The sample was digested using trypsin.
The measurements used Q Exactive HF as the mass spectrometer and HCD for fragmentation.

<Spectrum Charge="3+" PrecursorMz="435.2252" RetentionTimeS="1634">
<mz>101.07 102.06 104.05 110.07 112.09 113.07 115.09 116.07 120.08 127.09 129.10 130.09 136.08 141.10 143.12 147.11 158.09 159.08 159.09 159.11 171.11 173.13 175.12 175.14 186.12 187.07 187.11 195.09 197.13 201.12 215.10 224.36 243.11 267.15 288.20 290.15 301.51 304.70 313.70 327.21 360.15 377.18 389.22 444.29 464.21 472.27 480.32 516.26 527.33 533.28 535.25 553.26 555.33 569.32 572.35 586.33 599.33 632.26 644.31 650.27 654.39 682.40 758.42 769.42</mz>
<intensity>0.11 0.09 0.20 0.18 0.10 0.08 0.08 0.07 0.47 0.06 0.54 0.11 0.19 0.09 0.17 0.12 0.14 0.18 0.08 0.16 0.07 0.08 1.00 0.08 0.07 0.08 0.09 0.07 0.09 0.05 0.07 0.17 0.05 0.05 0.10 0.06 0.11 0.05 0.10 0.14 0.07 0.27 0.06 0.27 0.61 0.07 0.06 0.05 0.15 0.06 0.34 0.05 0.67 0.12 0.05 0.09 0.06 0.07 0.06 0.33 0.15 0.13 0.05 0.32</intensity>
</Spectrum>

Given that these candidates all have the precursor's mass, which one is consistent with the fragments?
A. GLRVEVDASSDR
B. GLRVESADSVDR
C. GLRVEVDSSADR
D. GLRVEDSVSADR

Choice A, GLRVEVDASSDR. Totals of matched b and y ions: 11 for A, 5 for B, 9 for C and 5 for D.

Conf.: firm
Peaks accounted for: y(1) = 175.12, b(5) = 555.33, y(4) = 464.21, y(5) = 535.25, y(6) = 650.27, b(7) = 769.42, y(3) = 377.18, AS internal = 159.08, a(2) = 143.12, a(5) = 527.33, b(6) = 654.39, y(1)-NH3 = 158.09, b(3) = 327.21, imm. R-NH3 = 112.09, imm. E = 102.06, VD-CO internal = 187.11, DA internal = 187.07, y(6)-H2O = 632.26, b(2) = 171.11, VD internal = 215.10, y(3)-NH3 = 360.15, y(2) = 290.15